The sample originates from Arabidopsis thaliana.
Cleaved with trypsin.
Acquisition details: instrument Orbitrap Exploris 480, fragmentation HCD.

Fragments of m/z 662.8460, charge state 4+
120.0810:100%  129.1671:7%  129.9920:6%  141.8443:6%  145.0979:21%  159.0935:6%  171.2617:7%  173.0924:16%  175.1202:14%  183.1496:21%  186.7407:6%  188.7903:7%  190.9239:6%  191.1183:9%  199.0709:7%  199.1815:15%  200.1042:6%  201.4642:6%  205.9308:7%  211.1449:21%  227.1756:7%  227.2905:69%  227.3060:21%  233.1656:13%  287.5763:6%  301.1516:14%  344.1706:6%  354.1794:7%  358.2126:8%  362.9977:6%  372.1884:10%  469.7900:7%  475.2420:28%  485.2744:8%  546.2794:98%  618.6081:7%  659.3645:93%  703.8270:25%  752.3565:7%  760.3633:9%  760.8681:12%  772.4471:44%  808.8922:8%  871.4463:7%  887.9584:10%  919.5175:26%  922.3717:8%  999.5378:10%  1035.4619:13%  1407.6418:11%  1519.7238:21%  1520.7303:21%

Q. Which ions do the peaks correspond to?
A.
m/z 175.1202: y(1) +R
m/z 475.2420: y(3) +NW
m/z 546.2794: y(4) +A
m/z 659.3645: y(5) +L
m/z 772.4471: y(6) +I
m/z 919.5175: y(7) +F
m/z 173.0924: b(2) +TA
m/z 301.1516: b(3) +Q
m/z 372.1884: b(4) +A
m/z 485.2744: b(5) +L
m/z 703.8270: b(12)^2
m/z 1519.7238: b(13) +L
m/z 760.3633: b(13)^2
m/z 808.8922: b(14)^2 +P
m/z 344.1706: y(2)-NH3
m/z 354.1794: b(4)-H2O
m/z 145.0979: a(2)
m/z 183.1496: internal LP-CO
m/z 199.1815: internal IL-CO
m/z 200.1042: internal AQ
m/z 211.1449: internal LP
m/z 227.1756: internal IL
m/z 358.2126: internal PLF
m/z 120.0810: imm F
m/z 159.0935: imm W
m/z 760.8681: b(13)^2+i
m/z 1520.7303: b(13)+i

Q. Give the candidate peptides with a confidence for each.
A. TAQALMDFNREELPLFILANWR (confidence 0.99)

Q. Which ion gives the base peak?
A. Assignment for m/z 120.0810: imm F, i.e. the immonium ion of phenylalanine.

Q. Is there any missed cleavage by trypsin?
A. Yes; the enzyme missed 1, after R10.

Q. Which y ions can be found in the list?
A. y1, y3, y4, y5, y6 and y7.